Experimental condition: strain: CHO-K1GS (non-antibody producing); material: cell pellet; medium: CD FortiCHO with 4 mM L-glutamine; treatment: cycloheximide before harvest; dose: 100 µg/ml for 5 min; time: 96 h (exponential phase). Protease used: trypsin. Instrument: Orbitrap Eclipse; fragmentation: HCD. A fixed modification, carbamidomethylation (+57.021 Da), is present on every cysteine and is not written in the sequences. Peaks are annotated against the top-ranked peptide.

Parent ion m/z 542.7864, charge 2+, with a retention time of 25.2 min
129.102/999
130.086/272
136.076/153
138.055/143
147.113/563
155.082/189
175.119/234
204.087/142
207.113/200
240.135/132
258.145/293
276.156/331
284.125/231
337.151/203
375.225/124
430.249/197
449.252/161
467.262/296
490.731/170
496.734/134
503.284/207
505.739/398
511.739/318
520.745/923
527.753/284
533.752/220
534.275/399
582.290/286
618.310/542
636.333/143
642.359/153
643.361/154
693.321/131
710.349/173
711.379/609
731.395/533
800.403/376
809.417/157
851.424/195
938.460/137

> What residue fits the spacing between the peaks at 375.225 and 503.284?
Observed 128.059, residue mass 128.059, matched to glutamine (Q).

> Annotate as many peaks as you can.
129.10 y1-H2O | 130.09 y1-NH3 | 147.11 y1 | 258.15 y2-H2O | 276.16 y2 | 337.15 b3-NH3 | 375.23 y3 | 430.25 y7++ | 449.25 b4-H2O | 467.26 b4 | 503.28 y4 | 534.28 precursor-NH3++ | 582.29 b5 | 618.31 y5 | 693.32 b6-NH3 | 710.35 b6 | 731.40 y6 | 809.42 b7 | 938.46 b8

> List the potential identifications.
(pyro)-QNKLDQVEK
Match probability: 0.99
Lower-ranked matches: none found

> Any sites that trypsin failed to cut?
Yes: after K3 (1 in all).